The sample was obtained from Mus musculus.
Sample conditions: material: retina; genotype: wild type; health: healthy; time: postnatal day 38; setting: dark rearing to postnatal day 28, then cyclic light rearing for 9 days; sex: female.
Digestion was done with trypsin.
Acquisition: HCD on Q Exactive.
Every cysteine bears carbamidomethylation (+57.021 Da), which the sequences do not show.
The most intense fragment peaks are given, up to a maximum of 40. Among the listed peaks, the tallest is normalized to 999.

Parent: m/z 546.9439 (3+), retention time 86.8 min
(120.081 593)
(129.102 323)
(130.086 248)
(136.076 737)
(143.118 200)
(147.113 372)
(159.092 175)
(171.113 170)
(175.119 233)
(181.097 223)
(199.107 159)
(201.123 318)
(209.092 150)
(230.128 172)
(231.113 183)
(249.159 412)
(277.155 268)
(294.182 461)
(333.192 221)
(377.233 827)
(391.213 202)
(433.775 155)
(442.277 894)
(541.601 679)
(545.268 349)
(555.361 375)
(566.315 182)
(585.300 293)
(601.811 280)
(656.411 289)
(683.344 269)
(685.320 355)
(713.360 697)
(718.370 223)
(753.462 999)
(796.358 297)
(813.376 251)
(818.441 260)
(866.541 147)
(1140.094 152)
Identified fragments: 147.113 = y1+ +K, 294.182 = y2+ +F, 685.320 = y5+ +DEF, 813.376 = y6+ +Q, 171.113 = b2+ +GL, 585.300 = b5+ +REE, 713.360 = b6+ +Q, 129.102 = y1-H2O+, 130.086 = y1-NH3+, 277.155 = y2-NH3+, 796.358 = y6-NH3+, 143.118 = a2+, 120.081 = Imm-F
Ranked matches:
  GLREEQIQDEFFK (99%)
PTMs: none
Molecular formula: C73H111N19O24
Calculated mass: 1637.8049 Da
Precursor mass error: +3.0 ppm
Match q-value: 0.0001
Taxon: Mus musculus
Measured neutral mass: 1637.810 Da
Order not fixed by the main ion series: G1-L2, R3-E5, D9-F11